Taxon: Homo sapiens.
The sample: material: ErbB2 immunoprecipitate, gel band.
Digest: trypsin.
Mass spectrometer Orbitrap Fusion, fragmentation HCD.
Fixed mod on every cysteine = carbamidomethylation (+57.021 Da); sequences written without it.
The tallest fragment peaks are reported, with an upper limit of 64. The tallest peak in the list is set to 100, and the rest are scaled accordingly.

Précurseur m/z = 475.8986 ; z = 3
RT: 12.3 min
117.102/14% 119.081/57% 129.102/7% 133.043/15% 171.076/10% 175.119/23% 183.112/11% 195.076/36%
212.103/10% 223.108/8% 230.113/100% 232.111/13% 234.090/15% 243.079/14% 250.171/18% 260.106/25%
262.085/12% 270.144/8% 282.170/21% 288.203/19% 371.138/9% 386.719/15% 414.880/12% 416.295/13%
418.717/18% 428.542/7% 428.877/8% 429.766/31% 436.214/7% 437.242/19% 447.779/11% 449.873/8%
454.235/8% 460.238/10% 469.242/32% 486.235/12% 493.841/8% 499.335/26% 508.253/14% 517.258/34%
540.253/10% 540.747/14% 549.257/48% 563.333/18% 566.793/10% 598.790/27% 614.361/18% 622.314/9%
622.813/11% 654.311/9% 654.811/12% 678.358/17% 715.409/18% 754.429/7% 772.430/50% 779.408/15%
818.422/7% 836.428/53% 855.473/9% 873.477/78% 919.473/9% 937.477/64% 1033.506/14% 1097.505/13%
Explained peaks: 133.043 = C(cam) immonium, 175.119 = y1, 212.103 = b2-H2O, 230.113 = b2, 232.111 = internal VC-CO, 234.090 = internal CT-CO, 250.171 = y4-CH4SO++, 260.106 = internal VC, 262.085 = internal CT, 282.170 = y4++, 288.203 = y2, 386.719 = y7-CH4SO++, 416.295 = y3, 418.717 = y7++, 437.242 = y8-CH4SO++, 460.238 = y8-H2O++, 469.242 = y8++, 499.335 = y4-CH4SO, 517.258 = y9-CH4SO++, 540.253 = y9-H2O++, 540.747 = y9-NH3++, 549.257 = y9++, 563.333 = y4, 566.793 = y10-CH4SO++, 598.790 = y10++, 614.361 = y5-CH4SO, 654.311 = y11-NH3++, 654.811 = y11-NH3++ M+1, 678.358 = y5, 715.409 = y6-CH4SO, 772.430 = y7-CH4SO, 779.408 = y6, 818.422 = y7-H2O, 836.428 = y7, 873.477 = y8-CH4SO, 919.473 = y8-H2O, 937.477 = y8, 1033.506 = y9-CH4SO, 1097.505 = y9
Likeliest peptide: TQVCTGTDM[Oxidation]KLR
ID confidence: firm, 99%
PTMs: oxidation on M9; Molecular formula: C56H100N18O21S2; Error: -0.9 ppm; Share of listed intensity explained: 74%; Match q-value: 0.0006; Protein match: Receptor tyrosine-protein kinase erbB-2 (ERBB2, P04626); Location: 23-34; Protein's organism: Homo sapiens; Cleavage: one end was not made by the enzyme; Order taken from the database: T1-Q2